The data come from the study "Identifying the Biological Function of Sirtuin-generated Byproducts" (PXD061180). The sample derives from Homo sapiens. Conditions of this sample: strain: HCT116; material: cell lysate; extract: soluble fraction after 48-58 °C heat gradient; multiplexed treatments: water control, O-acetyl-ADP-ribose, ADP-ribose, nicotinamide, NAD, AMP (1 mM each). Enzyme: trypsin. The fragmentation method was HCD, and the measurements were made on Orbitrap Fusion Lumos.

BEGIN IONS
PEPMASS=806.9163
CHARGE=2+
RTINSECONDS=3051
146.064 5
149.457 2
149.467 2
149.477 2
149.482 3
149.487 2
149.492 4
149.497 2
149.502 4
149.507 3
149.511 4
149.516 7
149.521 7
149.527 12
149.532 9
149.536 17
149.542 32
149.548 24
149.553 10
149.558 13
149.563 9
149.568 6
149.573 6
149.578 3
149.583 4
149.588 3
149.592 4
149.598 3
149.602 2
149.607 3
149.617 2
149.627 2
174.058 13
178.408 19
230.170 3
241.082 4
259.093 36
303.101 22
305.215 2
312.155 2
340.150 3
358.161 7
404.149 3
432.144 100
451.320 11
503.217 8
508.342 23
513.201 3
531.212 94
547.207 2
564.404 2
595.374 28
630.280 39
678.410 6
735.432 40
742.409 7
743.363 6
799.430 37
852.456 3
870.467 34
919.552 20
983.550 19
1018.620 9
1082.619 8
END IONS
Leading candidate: (+42.01)-MEEVVIAGM(+15.99)SGK(+304.21) (confidence 0.99)
Elemental formula: C62[13C]7H118N14[15N]2O23S2
Precursor mass error: +0.5 ppm
Matched intensity: 72%
Bond coverage: 11 of 11
Precursor neutral mass: 1611.818 Da
Peaks accounted for:
m/z 451.320: y1
m/z 508.342: y2
m/z 595.374: y3
m/z 742.409: y4
m/z 799.430: y5
m/z 870.467: y6
m/z 983.550: y7
m/z 1082.619: y8
m/z 174.058: b1
m/z 303.101: b2
m/z 432.144: b3
m/z 531.212: b4
m/z 630.280: b5
m/z 743.363: b6
m/z 678.410: y4-CH4SO
m/z 735.432: y5-CH4SO
m/z 852.456: y6-H2O
m/z 919.552: y7-CH4SO
m/z 1018.620: y8-CH4SO
m/z 513.201: b4-H2O
m/z 146.064: a1
m/z 404.149: a3
m/z 503.217: a4
m/z 241.082: internal-EE-H2O
m/z 259.093: internal-EE
m/z 340.150: internal-EEV-H2O
m/z 358.161: internal-EEV
m/z 305.215: whole tag